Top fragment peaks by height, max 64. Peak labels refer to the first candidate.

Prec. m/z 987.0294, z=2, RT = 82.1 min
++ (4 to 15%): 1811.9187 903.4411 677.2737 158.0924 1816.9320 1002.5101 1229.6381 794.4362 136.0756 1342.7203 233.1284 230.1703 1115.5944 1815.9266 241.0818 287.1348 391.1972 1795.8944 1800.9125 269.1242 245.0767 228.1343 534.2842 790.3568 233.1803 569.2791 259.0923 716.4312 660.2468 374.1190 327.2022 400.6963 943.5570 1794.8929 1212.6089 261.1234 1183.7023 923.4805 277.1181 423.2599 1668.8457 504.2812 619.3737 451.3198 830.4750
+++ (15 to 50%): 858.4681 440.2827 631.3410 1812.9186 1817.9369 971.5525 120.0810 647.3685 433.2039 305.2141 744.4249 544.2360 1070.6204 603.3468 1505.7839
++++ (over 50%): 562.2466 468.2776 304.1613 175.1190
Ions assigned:
  175.1190 y1 +R
  304.1613 y2 +E
  433.2039 y3 +E
  562.2466 y4 +E
  677.2737 y5 +D
  790.3568 y6 +I
  903.4411 y7 +L
  1002.5101 y8 +V
  1115.5944 y9 +L
  1229.6381 y10 +N
  1342.7203 y11 +L
  1505.7839 y12 +Y
  468.2776 b1 +[+304.2071]-Y
  631.3410 b2 +Y
  744.4249 b3 +L
  858.4681 b4 +N
  971.5525 b5 +L
  1070.6204 b6 +V
  1183.7023 b7 +L
  158.0924 y1-NH3
  287.1348 y2-NH3
  544.2360 y4-H2O
  660.2468 y5-NH3
  1212.6089 y10-NH3
  440.2827 a1
  603.3468 a2
  716.4312 a3
  830.4750 a4
  943.5570 a5
  228.1343 LN internal
  241.0818 EE-H2O internal
  245.0767 DE internal
  259.0923 EE internal
  327.2022 NLV internal
  374.1190 DEE internal
  391.1972 YLN internal
  504.2812 YLNL internal
  136.0756 imm(Y)
  305.2141 whole tag
ID: [+304.2071]-YYLNLVLIDEEER
Posterior probability: 0.99
Modified residues: a TMTpro tag on the N-terminus; Calculated mass: 1972.0478 Da; Error: -1.8 ppm; Explained intensity: 74%; Protein: Similar to Vacuolar protein sorting 26 homolog (VPS26 protein homolog), isoform CRA_a (Vps26b, M0R4K2); Protein positions: 270-282; Measured neutral mass: 1972.044 Da
Another precursor seems to contribute: [+304.2071]-DNLFEESTFAPYIDELSDEQHR/3 at m/z 987.14, with b2 534.2842, y4 569.2791, b3 647.3685, b4 794.4362, b5 923.4805

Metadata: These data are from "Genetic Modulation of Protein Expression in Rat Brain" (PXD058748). Sample organism: Rattus norvegicus. Sample conditions: material: whole brain. Proteins were digested with trypsin. The peptide ions were fragmented by HCD; the mass spectrometer was Orbitrap Fusion.